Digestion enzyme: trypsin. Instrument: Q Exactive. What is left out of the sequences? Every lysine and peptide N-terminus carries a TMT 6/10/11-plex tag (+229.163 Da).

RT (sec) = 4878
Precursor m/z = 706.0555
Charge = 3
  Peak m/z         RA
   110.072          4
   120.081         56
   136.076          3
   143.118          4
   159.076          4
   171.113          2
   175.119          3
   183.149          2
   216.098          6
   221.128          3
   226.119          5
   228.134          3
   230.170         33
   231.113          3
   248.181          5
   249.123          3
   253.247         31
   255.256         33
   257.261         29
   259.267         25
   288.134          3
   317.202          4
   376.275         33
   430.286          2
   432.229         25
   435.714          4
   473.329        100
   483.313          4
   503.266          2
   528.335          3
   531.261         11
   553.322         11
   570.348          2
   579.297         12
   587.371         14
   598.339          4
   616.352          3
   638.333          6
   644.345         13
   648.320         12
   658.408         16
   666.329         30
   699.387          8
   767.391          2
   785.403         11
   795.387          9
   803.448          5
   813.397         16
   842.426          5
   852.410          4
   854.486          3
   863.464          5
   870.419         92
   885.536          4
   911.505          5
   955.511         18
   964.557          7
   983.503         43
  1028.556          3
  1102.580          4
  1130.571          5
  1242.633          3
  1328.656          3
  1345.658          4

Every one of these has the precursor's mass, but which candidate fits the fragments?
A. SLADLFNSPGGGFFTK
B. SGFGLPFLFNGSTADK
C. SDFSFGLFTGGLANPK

C = SDFSFGLFTGGLANPK. b and y ions with a match: 4 for A, 2 for B and 14 for C.

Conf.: almost certain, 99%
Fragment assignments: {"376.28": "y1", "473.33": "y2", "587.37": "y3", "658.41": "y4", "885.54": "y7", "317.20": "b1", "432.23": "b2", "579.30": "b3", "666.33": "b4", "813.40": "b5", "870.42": "b6", "983.50": "b7", "1130.57": "b8", "1345.66": "b11", "570.35": "y3-NH3", "648.32": "b4-H2O", "795.39": "b5-H2O", "852.41": "b6-H2O", "638.33": "a4", "785.40": "a5", "842.43": "a6", "955.51": "a7", "1102.58": "a8", "143.12": "int GL-CO", "159.08": "int TG", "171.11": "int GL", "216.10": "int TGG", "221.13": "int FT-CO", "228.13": "int GGL", "231.11": "int FT-H2O", "249.12": "int FT", "120.08": "Imm-F", "230.17": "cleaved tag"}